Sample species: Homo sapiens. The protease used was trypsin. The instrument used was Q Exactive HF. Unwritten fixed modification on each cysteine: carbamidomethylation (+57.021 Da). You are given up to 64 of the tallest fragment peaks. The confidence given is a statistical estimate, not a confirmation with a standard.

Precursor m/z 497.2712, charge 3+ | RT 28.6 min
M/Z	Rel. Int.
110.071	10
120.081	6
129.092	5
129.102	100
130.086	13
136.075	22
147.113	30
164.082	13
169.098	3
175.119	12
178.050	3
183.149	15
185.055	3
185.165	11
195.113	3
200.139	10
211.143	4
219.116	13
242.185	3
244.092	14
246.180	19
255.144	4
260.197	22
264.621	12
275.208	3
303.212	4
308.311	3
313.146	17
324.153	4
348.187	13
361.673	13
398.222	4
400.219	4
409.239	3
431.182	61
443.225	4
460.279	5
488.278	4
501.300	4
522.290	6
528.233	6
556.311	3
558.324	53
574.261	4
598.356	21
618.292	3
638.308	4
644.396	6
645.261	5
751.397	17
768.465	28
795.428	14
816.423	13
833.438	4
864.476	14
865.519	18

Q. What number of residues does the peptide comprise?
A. 13 amino acid residues.

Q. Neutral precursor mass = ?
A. First m/z − 1.00728, then × 3: 1488.792 Da.

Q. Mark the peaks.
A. 147.113 (y1 +K), 348.187 (y3 +NS), 558.324 (y5 +PI), 768.465 (y7 +PL), 865.519 (y8 +P), 431.182 (b3 +NRC), 528.233 (b4 +P), 264.621 (b4 2+), 313.146 (b5 2+ +P), 361.673 (b6 2+ +P), 129.102 (y1-H2O), 130.086 (y1-NH3)

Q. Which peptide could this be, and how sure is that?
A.
1. NRCPPPPLPINSK [near certain]

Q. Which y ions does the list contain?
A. y1, y3, y5, y7 and y8.